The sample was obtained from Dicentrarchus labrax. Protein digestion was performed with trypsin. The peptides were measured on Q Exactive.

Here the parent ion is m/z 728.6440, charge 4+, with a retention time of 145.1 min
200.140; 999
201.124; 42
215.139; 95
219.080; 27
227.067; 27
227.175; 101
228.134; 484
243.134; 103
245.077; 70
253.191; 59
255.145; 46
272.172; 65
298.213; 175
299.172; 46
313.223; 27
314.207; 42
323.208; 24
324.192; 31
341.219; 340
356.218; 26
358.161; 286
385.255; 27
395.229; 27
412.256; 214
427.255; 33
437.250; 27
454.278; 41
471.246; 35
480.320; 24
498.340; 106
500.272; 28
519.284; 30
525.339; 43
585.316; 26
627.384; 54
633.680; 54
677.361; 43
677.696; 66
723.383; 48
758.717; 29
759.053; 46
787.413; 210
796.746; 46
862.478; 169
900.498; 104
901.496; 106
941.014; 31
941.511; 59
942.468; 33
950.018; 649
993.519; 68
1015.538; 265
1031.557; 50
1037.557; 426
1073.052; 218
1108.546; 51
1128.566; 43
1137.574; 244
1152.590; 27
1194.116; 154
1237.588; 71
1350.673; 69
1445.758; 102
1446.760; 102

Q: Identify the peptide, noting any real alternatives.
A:
- NILAILEDMPSLRPPVDHLC(+57.02)ELLPR	near certain

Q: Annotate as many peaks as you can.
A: 272.172 y2, 385.255 y3, 498.340 y4, 627.384 y5, 787.413 y6, 900.498 y7, 1037.557 y8, 519.284 y8 2+, 1152.590 y9, 1445.758 y12, 723.383 y12 2+, 901.496 y15 2+, 950.018 y16 2+, 633.680 y16 3+, 1015.538 y17 2+, 677.361 y17 3+, 1073.052 y18 2+, 1137.574 y19 2+, 758.717 y19 3+, 1194.116 y20 2+, 228.134 b2, 341.219 b3, 412.256 b4, 525.339 b5, 255.145 y2-NH3, 941.014 y16-H2O 2+, 941.511 y16-NH3 2+, 1128.566 y19-H2O 2+, 323.208 b3-H2O, 324.192 b3-NH3, 395.229 b4-NH3, 200.140 a2, 313.223 a3, 201.124 int SL, 215.139 int LE-CO, 227.067 int ED-H2O, 227.175 int IL, 243.134 int LE, 245.077 int ED, 298.213 int ILA, 356.218 int ILE, 358.161 int LED, 427.255 int AILE, 454.278 int PSLR, 471.246 int ILED, 677.696 y17 3+ iso1, 759.053 y19 3+ iso1, 1446.760 y12 iso1

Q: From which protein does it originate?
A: NADPH--cytochrome P450 reductase (POR, A0A8C4E776), residues 430 to 454; it is shared, with other genes numbering 1.